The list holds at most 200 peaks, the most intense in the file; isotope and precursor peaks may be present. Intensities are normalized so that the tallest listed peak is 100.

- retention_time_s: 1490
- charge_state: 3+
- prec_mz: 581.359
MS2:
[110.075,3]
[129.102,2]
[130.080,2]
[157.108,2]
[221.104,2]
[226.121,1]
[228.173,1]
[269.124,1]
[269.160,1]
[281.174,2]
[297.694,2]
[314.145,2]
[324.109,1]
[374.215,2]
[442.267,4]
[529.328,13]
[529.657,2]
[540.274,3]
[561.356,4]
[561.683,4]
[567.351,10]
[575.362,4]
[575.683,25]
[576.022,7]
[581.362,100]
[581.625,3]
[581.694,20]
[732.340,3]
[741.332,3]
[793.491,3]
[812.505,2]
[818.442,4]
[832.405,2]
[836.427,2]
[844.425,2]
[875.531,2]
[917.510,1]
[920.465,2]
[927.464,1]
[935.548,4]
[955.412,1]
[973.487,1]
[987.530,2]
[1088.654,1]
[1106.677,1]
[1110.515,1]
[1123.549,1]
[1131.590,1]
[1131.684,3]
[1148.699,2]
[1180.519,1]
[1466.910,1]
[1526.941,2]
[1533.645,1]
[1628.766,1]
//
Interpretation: RIAPRPVSGPLRPAVR - low
Observed mass: 1741.055 Da
Peak labels: 157.11 = y1-H2O+ | 297.69 = b5++ | 529.33 = y15+++ | 529.66 = y15+++ M+1 | 575.36 = parent-H2O+++ | 575.68 = parent-NH3+++ | 576.02 = parent-NH3+++ M+1 | 581.36 = parent+++ | 581.69 = parent+++ M+1 | 793.49 = y15++ | 935.55 = y9-NH3+ | 1131.68 = y11-NH3+ | 1148.70 = y11+

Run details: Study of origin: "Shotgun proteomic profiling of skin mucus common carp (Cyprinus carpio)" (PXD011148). The sample under study is from Cyprinus carpio. Mucus solubilized in urea/thiourea/CHAPS lysis buffer, sonicated; 1D SDS-PAGE, silver staining, in-gel trypsin digestion; nano-LC on a 25 cm PepMap C18 column, TripleTOF 5600+ with IDA library runs and SWATH quantification. Sample conditions: material: skin mucus; treatment: Ichthyophthirius multifiliis exposure by cohabitation; time: 9 days post-exposure; group: exposed 9 days. The proteins were cleaved with trypsin. Data acquired on TripleTOF 5600.